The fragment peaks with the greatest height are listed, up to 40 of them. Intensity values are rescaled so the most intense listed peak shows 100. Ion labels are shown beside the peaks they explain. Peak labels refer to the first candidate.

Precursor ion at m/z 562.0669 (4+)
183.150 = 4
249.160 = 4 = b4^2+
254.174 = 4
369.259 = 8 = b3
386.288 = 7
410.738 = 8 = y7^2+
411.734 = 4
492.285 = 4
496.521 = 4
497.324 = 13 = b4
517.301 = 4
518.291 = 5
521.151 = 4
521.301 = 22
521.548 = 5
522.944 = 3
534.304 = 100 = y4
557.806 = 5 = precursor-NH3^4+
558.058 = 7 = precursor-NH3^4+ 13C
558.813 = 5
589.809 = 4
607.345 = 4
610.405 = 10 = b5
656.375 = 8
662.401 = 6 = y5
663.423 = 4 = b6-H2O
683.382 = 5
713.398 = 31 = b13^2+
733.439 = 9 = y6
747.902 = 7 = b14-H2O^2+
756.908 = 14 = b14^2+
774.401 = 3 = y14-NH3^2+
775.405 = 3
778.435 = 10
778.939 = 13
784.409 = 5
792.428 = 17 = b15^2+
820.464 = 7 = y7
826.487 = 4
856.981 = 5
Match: RLVQLAGTRESVDSAKPRVY - fairly high, 90%
Mods: none
Precursor error: +2.1 ppm
Matched intensity: 66%
Bond coverage: 7 of 19
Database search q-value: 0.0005
Precursor neutral mass: 2244.238 Da
Residues whose order the peaks leave open: R1-V3, A6-D13, P17-Y20

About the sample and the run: Taxon: Mus musculus. Conditions of this sample: material: plasma; extract: endogenous peptide extract. The peptides went into the measurement without being digested by a protease. The experiment used timsTOF HT as its mass spectrometer.